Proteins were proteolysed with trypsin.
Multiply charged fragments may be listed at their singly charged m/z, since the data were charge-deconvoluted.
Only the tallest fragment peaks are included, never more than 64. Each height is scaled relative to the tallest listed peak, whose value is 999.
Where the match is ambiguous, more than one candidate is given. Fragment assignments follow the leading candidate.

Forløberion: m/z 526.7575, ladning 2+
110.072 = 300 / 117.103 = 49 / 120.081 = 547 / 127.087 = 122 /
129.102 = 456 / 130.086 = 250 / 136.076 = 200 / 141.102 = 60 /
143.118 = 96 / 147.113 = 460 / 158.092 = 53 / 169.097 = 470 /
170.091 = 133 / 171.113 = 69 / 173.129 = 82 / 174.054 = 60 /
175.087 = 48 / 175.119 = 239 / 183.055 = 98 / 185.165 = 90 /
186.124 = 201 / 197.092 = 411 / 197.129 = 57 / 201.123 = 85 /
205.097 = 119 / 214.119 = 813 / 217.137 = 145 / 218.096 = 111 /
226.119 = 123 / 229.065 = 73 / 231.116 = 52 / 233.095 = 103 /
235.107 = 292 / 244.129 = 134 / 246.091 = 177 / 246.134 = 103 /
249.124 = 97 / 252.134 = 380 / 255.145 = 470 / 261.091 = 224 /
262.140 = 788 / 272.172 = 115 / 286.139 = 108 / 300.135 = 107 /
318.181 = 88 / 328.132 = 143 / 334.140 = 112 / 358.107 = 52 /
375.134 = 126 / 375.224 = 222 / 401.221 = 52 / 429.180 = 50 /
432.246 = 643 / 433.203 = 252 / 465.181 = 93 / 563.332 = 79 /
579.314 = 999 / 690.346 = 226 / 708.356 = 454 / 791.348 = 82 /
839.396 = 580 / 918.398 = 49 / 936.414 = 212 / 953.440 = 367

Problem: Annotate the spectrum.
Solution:
147.11 y1 +K
262.14 y2 +D
375.22 y3 +L
432.25 y4 +G
579.31 y5 +F
708.36 y6 +E
839.40 y7 +M
953.44 y8 +N
214.12 b2 +VN
129.10 y1-18
130.09 y1-17
244.13 y2-18
690.35 y6-18
936.41 y8-17
197.09 b2-17
328.13 b3-17
186.12 a2
143.12 int. GL-28
171.11 int. GL
205.10 int. FG
218.10 int. NM-28
233.10 int. ME-28
246.09 int. NM
261.09 int. ME
286.14 int. GLD
318.18 int. FGL
334.14 int. EFG
375.13 int. NME
465.18 int. MEFG
120.08 imm F

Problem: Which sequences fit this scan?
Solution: VNMEFGLDK
Estimated probability: 99%

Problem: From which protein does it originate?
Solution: fumarate hydratase (LOC118267378, A0A9R0EIQ5, Spodoptera frugiperda), residues 93 to 101 (shared; other genes: 1).

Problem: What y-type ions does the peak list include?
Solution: y1, y2, y3, y4, y5, y6, y7 and y8.

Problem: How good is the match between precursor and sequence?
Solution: The deviation from the calculated m/z of 526.7577 is -0.4 ppm.